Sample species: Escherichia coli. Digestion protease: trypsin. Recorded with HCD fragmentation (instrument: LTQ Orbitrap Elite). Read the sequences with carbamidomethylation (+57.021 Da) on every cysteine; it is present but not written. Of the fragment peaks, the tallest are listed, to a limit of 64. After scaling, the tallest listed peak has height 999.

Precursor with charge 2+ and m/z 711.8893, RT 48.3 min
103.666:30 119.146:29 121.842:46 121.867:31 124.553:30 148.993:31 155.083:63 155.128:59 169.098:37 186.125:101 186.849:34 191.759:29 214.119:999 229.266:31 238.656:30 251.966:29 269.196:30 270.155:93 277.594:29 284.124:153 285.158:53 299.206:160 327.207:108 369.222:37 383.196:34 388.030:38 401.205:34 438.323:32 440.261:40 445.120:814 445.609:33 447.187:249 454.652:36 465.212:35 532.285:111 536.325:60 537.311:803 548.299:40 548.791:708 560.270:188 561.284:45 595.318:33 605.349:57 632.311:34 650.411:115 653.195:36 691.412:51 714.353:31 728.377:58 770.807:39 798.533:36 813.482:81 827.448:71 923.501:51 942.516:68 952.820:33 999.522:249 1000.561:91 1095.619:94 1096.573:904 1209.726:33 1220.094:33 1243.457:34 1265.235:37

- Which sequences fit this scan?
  {"GGVIPGEYIPAVDK(+8)": 0.99}

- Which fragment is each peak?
  155.128: y1, 270.155: y2, 369.222: y3, 440.261: y4, 537.311: y5, 942.516: y8, 999.522: y9, 1096.573: y10, 548.791: y10^2, 214.119: b3, 327.207: b4, 186.125: a3, 299.206: a4, 155.083: internal PG, 169.098: internal PA, 284.124: internal PGE, 447.187: internal PGEY, 560.270: internal PGEYI

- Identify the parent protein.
  Elongation factor G (fusA, P0A6N0), residues 542 to 555.

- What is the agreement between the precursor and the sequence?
  m/z (calc) = 711.8896; error = -0.4 ppm.

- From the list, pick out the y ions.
  y1, y2, y3, y4, y5, y8, y9 and y10.